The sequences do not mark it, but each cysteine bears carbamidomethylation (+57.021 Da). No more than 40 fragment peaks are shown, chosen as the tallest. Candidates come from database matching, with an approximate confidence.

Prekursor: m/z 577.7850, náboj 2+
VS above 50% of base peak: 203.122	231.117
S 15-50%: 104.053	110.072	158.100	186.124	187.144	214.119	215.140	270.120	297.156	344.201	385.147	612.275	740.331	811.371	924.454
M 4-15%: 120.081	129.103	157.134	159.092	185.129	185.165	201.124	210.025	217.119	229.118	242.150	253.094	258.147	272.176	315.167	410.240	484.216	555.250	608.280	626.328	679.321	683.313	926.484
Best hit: MVIAGAGAVDHN [confident]
Calculated mass: 1153.5550 Da
Matched intensity: 64%
Organism: Marchantia polymorpha
Measured neutral mass: 1153.555 Da
Specificity: one end was not made by the enzyme
Ions assigned: 270.120 y_2+ | 385.147 y_3+ | 484.216 y_4+ | 555.250 y_5+ | 612.275 y_6+ | 683.313 y_7+ | 740.331 y_8+ | 811.371 y_9+ | 924.454 y_10+ | 231.117 b_2+ | 344.201 b_3+ | 253.094 y_2-NH3+ | 203.122 a_2+ | 157.134 internal IA-CO | 185.129 internal IA | 242.150 internal IAG | 104.053 immonium M | 110.072 immonium H

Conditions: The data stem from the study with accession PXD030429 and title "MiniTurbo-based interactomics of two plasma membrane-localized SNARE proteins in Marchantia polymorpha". The specimen is from Marchantia polymorpha. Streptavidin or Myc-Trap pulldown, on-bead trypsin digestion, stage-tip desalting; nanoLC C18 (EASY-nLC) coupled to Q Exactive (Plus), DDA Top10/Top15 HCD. enzyme=trypsin. Tandem mass spectra were obtained on Q Exactive by means of HCD fragmentation.